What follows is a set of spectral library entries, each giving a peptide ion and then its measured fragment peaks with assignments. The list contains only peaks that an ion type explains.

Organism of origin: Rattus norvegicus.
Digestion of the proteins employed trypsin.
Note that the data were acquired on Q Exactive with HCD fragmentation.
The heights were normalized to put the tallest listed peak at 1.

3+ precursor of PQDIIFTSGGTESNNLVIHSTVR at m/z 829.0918
(159.077 0.187) "internal GT"
(175.119 0.313) "y1"
(198.124 0.109) "a2"
(201.124 0.151) "internal TV"
(226.119 0.587) "b2"
(229.119 0.114) "internal DI"
(341.145 1.000) "b3"
(350.219 0.142) "internal VIH"
(426.235 0.372) "a4"
(454.229 0.850) "b4"
(462.265 0.382) "y4"
(539.320 0.106) "a5"
(567.313 0.286) "b5"
(599.326 0.626) "y5"
(712.409 0.685) "y6"
(714.380 0.106) "b6"
(823.410 0.187) "p-NH3^3"
(835.934 0.162) "y16^2"
(886.447 0.179) "y17^2"
(959.978 0.124) "y18^2"
(960.482 0.222) "y18^2 iso1"
(1038.594 0.133) "y9"
(1152.642 0.147) "y10"
(1239.674 0.240) "y11"
Probability correct: 99%

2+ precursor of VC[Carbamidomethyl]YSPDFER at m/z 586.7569
(158.092 0.041) "y1-NH3"
(175.119 0.363) "y1"
(213.087 0.078) "internal PD"
(232.112 0.213) "a2"
(260.106 0.521) "b2"
(296.106 0.234) "internal C[Carbamidomethyl]Y-CO"
(324.101 0.074) "internal C[Carbamidomethyl]Y"
(332.160 0.082) "y5^2"
(411.133 0.094) "internal C[Carbamidomethyl]YS"
(434.206 0.039) "y3-NH3"
(451.230 0.256) "y3"
(646.281 0.041) "y5-NH3"
(663.311 0.483) "y5"
(732.336 0.057) "y6-H2O"
(750.341 0.493) "y6"
(913.405 1.000) "y7"
(1073.440 0.165) "y8"
Probability correct: 99%

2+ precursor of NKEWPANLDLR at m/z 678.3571
(159.091 0.044) "immonium W"
(175.119 0.235) "y1"
(226.119 0.262) "b2-NH3"
(243.146 0.245) "b2"
(288.203 0.553) "y2"
(344.192 0.045) "a3"
(354.180 0.168) "b3-H2O"
(355.160 0.147) "b3-NH3"
(372.187 0.407) "b3"
(558.264 0.143) "b4"
(701.392 0.046) "y6"
(781.412 0.049) "y7-NH3"
(798.446 1.000) "y7"
(984.526 0.607) "y8"
(1113.566 0.423) "y9"
Probability correct: 99%

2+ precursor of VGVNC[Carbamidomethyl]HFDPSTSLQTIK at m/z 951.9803
(147.113 0.201) "y1"
(212.103 0.114) "internal QT-H2O"
(230.115 0.049) "internal QT"
(256.165 0.058) "b3"
(260.197 0.195) "y2"
(298.099 0.048) "internal C[Carbamidomethyl]H"
(361.244 0.284) "y3"
(370.207 0.070) "b4"
(400.160 0.069) "internal HFD"
(471.295 0.054) "y4-H2O"
(472.278 0.065) "y4-NH3"
(489.303 0.162) "y4"
(530.236 0.066) "b5"
(560.192 0.053) "internal C[Carbamidomethyl]HFD"
(602.392 0.054) "y5"
(614.315 0.071) "internal PSTSLQ"
(639.302 0.197) "a6"
(642.275 0.089) "b12-H2O^2"
(667.296 0.284) "b6"
(687.360 0.075) "y12^2"
(689.421 0.098) "y6"
(786.371 0.125) "a7"
(790.468 0.051) "y7"
(813.372 0.098) "b15-H2O^2"
(814.368 0.312) "b7"
(822.378 0.064) "b15^2"
(824.391 0.096) "y14^2"
(902.432 0.066) "y16^2"
(912.359 0.075) "b8-NH3"
(929.392 0.848) "b8"
(942.958 0.099) "p-H2O^2"
(956.536 0.071) "y9-H2O"
(974.551 1.000) "y9"
(1089.578 0.366) "y10"
(1113.488 0.052) "b10"
(1196.521 0.060) "b11-H2O"
(1236.646 0.368) "y11"
(1283.539 0.117) "b12-H2O"
(1301.554 0.090) "b12"
(1373.699 0.220) "y12"
(1396.630 0.099) "b13-H2O"
(1414.641 0.142) "b13"
(1533.750 0.049) "y13"
(1542.696 0.124) "b14"
(1625.723 0.065) "b15-H2O"
(1643.738 0.047) "b15"
Probability correct: 90%

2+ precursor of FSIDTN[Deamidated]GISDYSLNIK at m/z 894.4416
(147.113 0.375) "y1"
(173.129 0.289) "internal SI-CO"
(201.124 0.240) "internal SI"
(207.113 0.421) "a2"
(217.099 0.172) "b2-H2O"
(228.135 0.133) "internal LN"
(229.119 0.193) "internal ID"
(235.108 0.600) "b2"
(279.099 0.126) "internal DY"
(316.151 0.207) "internal SID"
(330.179 0.280) "b3-H2O"
(348.193 0.116) "b3"
(374.241 0.400) "y3"
(463.217 0.189) "b4"
(487.325 0.162) "y4"
(574.355 0.272) "y5"
(736.323 0.106) "b7"
(737.422 0.341) "y6"
(852.441 0.203) "y7"
(939.478 1.000) "y8"
(1052.567 0.141) "y9"
(1109.586 0.641) "y10"
(1224.609 0.491) "y11"
(1325.648 0.353) "y12"
(1422.670 0.145) "y13-H2O"
(1440.683 0.534) "y13"
Probability correct: 99%

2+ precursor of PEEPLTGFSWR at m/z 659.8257
(158.093 0.052) "y1-NH3"
(159.078 0.055) "internal TG"
(159.092 0.166) "immonium W"
(175.119 0.255) "y1"
(183.150 0.150) "internal PL-CO"
(199.108 0.441) "a2"
(211.146 0.104) "internal PL"
(227.103 0.706) "b2"
(328.150 0.063) "a3"
(356.145 0.406) "b3"
(361.200 0.045) "y2"
(448.230 0.067) "y3"
(650.823 0.080) "p-H2O^2"
(652.319 0.207) "y5"
(753.366 0.227) "y6"
(866.447 0.105) "y7"
(963.503 1.000) "y8"
(1092.548 0.284) "y9"
(1221.580 0.150) "y10"
Probability correct: 99%